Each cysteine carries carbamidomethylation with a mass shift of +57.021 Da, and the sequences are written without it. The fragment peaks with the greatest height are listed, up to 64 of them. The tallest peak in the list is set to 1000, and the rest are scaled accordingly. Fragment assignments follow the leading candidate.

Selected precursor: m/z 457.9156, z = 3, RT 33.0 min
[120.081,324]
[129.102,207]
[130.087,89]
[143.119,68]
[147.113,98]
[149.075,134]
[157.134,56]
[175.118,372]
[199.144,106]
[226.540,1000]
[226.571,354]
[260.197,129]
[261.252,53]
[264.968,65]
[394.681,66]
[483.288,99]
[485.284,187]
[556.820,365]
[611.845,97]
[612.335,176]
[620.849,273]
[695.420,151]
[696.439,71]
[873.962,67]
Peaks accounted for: 175.118 is y1 +R | 485.284 is y4 +PVN | 695.420 is y6 +PI | 483.288 is y8 2+ +NR | 556.820 is y9 2+ +F | 620.849 is y10 2+ +Q | 612.335 is y10-NH3 2+ | 120.081 is immonium F
First choice: MQFNRPIPVNR (high, 99%)
Modified residues: none
Formula: C60H98N20O15S
Theoretical neutral mass: 1370.7241 Da

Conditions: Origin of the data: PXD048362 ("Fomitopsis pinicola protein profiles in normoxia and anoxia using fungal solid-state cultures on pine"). The sample derives from Fomitopsis pinicola. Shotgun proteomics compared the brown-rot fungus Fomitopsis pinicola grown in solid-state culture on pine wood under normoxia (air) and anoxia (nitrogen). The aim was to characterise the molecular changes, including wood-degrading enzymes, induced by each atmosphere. The peptides result from digestion with trypsin. Run on Orbitrap Exploris 480.